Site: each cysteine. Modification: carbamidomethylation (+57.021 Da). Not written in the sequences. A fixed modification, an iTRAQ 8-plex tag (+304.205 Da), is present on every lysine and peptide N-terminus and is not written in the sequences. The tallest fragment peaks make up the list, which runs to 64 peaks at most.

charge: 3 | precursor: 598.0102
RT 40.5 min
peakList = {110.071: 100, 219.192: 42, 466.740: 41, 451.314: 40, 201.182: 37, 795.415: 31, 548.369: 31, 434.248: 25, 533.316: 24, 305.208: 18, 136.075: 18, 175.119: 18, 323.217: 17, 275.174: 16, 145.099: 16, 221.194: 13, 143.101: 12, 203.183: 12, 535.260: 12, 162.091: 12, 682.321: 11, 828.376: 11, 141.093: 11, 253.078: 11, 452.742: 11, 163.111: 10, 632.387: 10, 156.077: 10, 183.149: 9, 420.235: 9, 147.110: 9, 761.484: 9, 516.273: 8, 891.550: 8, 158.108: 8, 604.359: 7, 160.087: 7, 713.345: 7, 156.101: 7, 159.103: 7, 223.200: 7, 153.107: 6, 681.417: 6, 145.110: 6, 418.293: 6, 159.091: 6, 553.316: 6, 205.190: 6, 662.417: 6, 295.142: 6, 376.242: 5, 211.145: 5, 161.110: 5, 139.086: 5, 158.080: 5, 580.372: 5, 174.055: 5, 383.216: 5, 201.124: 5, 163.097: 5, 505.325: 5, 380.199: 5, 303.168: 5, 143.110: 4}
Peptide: DN(deam)FLHVVNPK
Confidence: confident
Modifications: deamidation on N2 | Chemical formula: C68[13C]14H130N20[15N]2O22 | Error: -2.9 ppm | Share of listed intensity explained: 35% | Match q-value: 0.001 | Species: Penaeus vannamei | Measured neutral mass: 1791.009 Da | Residues whose order the peaks leave open: none
Annotated peaks:
- imm. H, 110.071
- b1, 420.235
- y1, 451.314
- b5++, 466.740
- b6++, 516.273
- b2, 535.260
- y2, 548.369
- y3, 662.417
- b3, 682.321
- y4, 761.484
- b4, 795.415

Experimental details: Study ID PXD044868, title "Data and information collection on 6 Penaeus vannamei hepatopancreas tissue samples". Sample organism: Penaeus vannamei. Sample conditions: material: hepatopancreas; treatment: white spot syndrome virus infection; time: 12 h post infection. Digested with trypsin. The experiment used Q Exactive HF as its mass spectrometer.